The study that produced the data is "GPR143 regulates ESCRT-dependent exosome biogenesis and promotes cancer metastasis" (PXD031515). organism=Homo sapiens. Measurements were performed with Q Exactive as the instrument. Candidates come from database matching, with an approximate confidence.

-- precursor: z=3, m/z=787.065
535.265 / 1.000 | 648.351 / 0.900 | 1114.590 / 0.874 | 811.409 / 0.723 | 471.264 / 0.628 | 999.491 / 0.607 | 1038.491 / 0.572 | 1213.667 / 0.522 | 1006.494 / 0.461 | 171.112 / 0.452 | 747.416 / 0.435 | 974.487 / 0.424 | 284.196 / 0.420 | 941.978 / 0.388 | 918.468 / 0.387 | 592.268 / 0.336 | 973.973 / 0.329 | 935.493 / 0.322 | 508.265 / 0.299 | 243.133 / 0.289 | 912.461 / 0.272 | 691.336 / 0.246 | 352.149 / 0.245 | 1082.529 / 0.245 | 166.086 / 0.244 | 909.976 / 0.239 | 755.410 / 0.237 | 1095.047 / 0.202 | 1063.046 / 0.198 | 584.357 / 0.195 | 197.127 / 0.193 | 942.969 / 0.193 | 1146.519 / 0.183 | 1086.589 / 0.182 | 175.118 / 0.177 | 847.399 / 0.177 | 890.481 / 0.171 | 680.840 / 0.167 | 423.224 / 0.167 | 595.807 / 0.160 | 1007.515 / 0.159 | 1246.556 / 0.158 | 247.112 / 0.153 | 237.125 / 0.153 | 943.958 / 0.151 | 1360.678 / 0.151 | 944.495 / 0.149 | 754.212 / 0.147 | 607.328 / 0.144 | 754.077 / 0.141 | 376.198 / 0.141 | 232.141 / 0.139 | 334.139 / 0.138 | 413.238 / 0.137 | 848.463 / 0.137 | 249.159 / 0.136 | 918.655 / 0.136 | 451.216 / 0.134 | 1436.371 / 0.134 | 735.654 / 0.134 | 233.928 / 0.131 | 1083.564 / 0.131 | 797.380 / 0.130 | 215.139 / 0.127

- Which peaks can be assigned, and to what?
  y1 +R (175.12), y2 +G (232.14), y5 +GVM(ox) (535.27), y6 +L (648.35), y7 +Y (811.41), y8 +T (912.46), y9 +S (999.49), y10 +M(ox) (1146.52), y17 2+ (973.97), y18 2+ +E (1038.49), y19 2+ +I (1095.05), b2 +GI (171.11), b3 +I (284.20), b4 +E (413.24), b7 +GER (755.41), b8 +Y (918.47), b9 2+ +P (508.27), b10 +V (1114.59), b11 +V (1213.67), b11 2+ (607.33), b12 +M(ox) (1360.68), b12 2+ (680.84), y5-CH4SO (471.26), y6-CH4SO (584.36), y7-CH4SO (747.42), y8-CH4SO (848.46), y9-CH4SO (935.49), y10-CH4SO (1082.53), y17-CH4SO 2+ (941.98), y18-CH4SO 2+ (1006.49), y19-CH4SO 2+ (1063.05), b8-NH3 2+ (451.22), b15-H2O 2+ (847.40), a8 (890.48), a10 (1086.59), int. PV (197.13), int. IE-CO (215.14), int. IE (243.13), int. VM(ox) (247.11), int. VM(ox)S (334.14), int. STY (352.15), y17 2+ isotope (974.49)

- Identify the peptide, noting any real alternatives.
  GIIEGERYPVVM(ox)STYLGVM(ox)GR (confidence 99%)

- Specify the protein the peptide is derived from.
  Importin-11 (IPO11, Q9UI26), residues 777 to 797.

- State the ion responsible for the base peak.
  At m/z 535.265 the ion is y5, which denotes the last 5 residues (GVMGR), charge 1+.